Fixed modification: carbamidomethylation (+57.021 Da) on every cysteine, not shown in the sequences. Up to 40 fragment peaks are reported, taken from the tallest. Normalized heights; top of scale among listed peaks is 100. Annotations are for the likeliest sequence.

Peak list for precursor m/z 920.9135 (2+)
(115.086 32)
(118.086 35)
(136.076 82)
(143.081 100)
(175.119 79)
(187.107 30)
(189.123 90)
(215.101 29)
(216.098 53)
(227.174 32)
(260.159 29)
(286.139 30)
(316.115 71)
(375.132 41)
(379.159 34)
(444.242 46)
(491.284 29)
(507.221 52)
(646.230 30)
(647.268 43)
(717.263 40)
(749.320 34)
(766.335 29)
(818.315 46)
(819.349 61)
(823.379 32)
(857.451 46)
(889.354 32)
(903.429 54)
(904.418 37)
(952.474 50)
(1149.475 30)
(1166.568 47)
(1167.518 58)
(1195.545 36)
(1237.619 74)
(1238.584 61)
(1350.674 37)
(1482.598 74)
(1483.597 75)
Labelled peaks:
y1: 118.086
y2: 189.123
y3: 260.159
b2: 216.098
b3: 379.159
b5: 507.221
b8: 766.335
b16: 1482.598
b7-H2O: 647.268
b8-NH3: 749.320
b13-H2O: 1149.475
internal DVA: 286.139
internal AED: 316.115
imm(Y): 136.076
b16 iso1: 1483.597
Suggested sequence: NTYGASATAGDSAAEDVAAV (confidence 0.90)
Modified residues: none | Formula: C75H117N21O33 | Monoisotopic mass: 1839.8123 Da | Precursor error: +0.1 ppm | Measured neutral mass: 1839.812 Da | Stretches of unproven order: N1-T2, G4-A5, S6-T8, A9-D16

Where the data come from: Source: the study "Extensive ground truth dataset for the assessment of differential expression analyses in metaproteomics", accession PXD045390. Digest: trypsin. For these measurements the instrument was Orbitrap Exploris 480 and fragmentation was done by HCD.